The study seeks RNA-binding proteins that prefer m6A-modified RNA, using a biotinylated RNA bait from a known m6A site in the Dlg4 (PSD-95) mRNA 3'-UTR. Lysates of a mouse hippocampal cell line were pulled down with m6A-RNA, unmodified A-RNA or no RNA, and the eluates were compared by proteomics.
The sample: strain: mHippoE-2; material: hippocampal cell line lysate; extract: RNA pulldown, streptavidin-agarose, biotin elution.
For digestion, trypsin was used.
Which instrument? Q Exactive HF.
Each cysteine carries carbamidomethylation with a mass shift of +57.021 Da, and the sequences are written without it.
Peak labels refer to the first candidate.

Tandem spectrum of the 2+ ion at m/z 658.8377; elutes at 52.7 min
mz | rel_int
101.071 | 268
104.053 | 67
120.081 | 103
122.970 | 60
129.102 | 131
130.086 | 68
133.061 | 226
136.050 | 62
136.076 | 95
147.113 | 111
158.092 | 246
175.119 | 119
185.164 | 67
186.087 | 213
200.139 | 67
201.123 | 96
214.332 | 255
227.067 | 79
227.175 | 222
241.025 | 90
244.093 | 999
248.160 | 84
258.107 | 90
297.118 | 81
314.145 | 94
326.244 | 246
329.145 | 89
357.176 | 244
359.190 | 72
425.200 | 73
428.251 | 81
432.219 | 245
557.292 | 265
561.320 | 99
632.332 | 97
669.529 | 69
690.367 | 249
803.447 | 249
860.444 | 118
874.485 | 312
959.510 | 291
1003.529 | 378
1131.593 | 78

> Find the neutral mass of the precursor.
A neutral mass of 1315.661 Da follows from (m/z − 1.00728) × 2.

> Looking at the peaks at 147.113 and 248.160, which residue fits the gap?
Subtraction gives 101.047, which matches the residue mass of threonine (T) (101.048).

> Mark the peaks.
  147.113 y1
  248.160 y2
  561.320 y5
  690.367 y6
  803.447 y7
  874.485 y8
  1003.529 y9
  1131.593 y10
  186.087 b2
  314.145 b3
  129.102 y1-H2O
  130.086 y1-NH3
  359.190 y3-H2O
  557.292 y10-H2O^2
  297.118 b3-NH3
  158.092 a2
  329.145 int. AQE
  101.071 Imm-Q

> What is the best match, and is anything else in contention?
NAQEALEAIETK
Est. probability: 0.99

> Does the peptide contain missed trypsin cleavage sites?
Zero missed sites.